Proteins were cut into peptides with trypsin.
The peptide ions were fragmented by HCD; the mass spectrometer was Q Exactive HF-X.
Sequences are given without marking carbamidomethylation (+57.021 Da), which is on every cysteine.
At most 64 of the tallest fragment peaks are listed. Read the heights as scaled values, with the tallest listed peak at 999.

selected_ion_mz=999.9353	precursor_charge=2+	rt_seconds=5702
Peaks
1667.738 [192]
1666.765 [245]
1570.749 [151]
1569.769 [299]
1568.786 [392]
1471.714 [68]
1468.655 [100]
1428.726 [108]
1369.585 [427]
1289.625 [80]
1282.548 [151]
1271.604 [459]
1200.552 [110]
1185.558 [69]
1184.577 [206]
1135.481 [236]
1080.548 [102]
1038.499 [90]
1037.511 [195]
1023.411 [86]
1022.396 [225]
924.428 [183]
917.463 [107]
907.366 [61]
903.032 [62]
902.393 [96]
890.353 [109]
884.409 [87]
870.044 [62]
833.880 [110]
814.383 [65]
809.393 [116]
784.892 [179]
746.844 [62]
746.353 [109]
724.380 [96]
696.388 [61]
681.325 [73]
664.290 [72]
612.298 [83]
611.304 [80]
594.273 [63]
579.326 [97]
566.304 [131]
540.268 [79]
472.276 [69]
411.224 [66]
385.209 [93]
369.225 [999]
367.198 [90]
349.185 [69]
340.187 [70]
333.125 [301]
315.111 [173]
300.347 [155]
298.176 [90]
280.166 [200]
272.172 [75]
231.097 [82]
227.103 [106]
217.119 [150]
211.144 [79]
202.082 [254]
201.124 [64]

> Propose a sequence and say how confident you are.
NSMPTVSFLDQDQS[Phospho]PPR
Probability correct: 99%
Other contenders: none

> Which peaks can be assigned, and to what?
| m/z | ion |
|---|---|
| 272.17 | y2 |
| 369.23 | y3 |
| 664.29 | y5 |
| 907.37 | y7 |
| 1022.40 | y8 |
| 1135.48 | y9 |
| 1282.55 | y10 |
| 1369.59 | y11 |
| 1468.66 | y12 |
| 1666.77 | y14 |
| 833.88 | y14(2+) |
| 202.08 | b2 |
| 333.13 | b3 |
| 566.30 | y5-98 |
| 681.33 | y6-98 |
| 809.39 | y7-98 |
| 890.35 | y7-17 |
| 924.43 | y8-98 |
| 1037.51 | y9-98 |
| 1184.58 | y10-98 |
| 1271.60 | y11-98 |
| 1471.71 | y13-98 |
| 1568.79 | y14-98 |
| 784.89 | y14-98(2+) |
| 315.11 | b3-18 |
| 201.12 | int TV |
| 280.17 | int PTV-18 |
| 298.18 | int PTV |
| 385.21 | int PTVS |

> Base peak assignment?
You are looking at y3 at m/z 369.225, which corresponds to the last 3 residues (PPR), charge 1+.

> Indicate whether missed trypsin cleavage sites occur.
No missed sites.

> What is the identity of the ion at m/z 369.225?
It is y3 at m/z 369.225: the last 3 residues (PPR), charge 1+.